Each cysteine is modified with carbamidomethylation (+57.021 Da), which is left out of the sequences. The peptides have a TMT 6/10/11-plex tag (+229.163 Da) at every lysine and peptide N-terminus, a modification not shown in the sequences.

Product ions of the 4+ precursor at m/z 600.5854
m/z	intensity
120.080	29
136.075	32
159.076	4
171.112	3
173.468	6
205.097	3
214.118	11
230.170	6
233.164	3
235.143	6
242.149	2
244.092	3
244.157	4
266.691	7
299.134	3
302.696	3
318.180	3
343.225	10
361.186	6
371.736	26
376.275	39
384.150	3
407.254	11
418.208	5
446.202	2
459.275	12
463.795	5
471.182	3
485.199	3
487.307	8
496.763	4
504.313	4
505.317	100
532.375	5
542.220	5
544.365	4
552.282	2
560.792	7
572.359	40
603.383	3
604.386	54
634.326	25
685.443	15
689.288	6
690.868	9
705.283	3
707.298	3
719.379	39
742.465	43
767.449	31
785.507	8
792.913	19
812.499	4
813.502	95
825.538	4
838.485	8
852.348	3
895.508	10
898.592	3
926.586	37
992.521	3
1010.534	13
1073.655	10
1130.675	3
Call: TGAILGAIFGTGTN(deam)GAYVEK
ID confidence: high
Mods: deamidation on N14
Elemental formula: C103[13C]8H177N23[15N]2O33
Theoretical neutral mass: 2398.3150 Da
Matched intensity: 72%
Protein match: Phosphotransferase (CTHT_0014980, G0S1V6)
What each peak is:
120.080	29	imm F
136.075	32	imm Y
159.076	4	internal-GT
171.112	3	internal-LG
173.468	6	?
205.097	3	internal-FG
214.118	11	?
230.170	6	cleaved tag
233.164	3	?
235.143	6	?
242.149	2	internal-GAI
244.092	3	internal-N(deam)GA
244.157	4	y2-H2O++
266.691	7	?
299.134	3	?
302.696	3	y3++
318.180	3	internal-IFG
343.225	10	?
361.186	6	?
371.736	26	?
376.275	39	y1
384.150	3	?
407.254	11	?
418.208	5	?
446.202	2	?
459.275	12	b3
463.795	5	?
471.182	3	?
485.199	3	?
487.307	8	y2-H2O
496.763	4	y7-H2O++
504.313	4	?
505.317	100	y2
532.375	5	?
542.220	5	?
544.365	4	a4
552.282	2	?
560.792	7	?
572.359	40	b4
603.383	3	?
604.386	54	y3
634.326	25	?
685.443	15	b5
689.288	6	?
690.868	9	?
705.283	3	?
707.298	3	?
719.379	39	?
742.465	43	b6
767.449	31	y4
785.507	8	a7
792.913	19	?
812.499	4	?
813.502	95	b7
825.538	4	?
838.485	8	y5
852.348	3	?
895.508	10	y6
898.592	3	a8
926.586	37	b8
992.521	3	y7-H2O
1010.534	13	y7
1073.655	10	b9
1130.675	3	b10

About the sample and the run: The sample under study is from Thermochaetoides thermophila. Sample details: strain: CGMCC 3.17990; material: mycelium; medium: CCM medium; time: 3 days growth; temperature: 30, 50 and 55 °C mixed in one TMT set; fraction: 17. Enzyme: trypsin. Measured on Q Exactive Plus (HCD).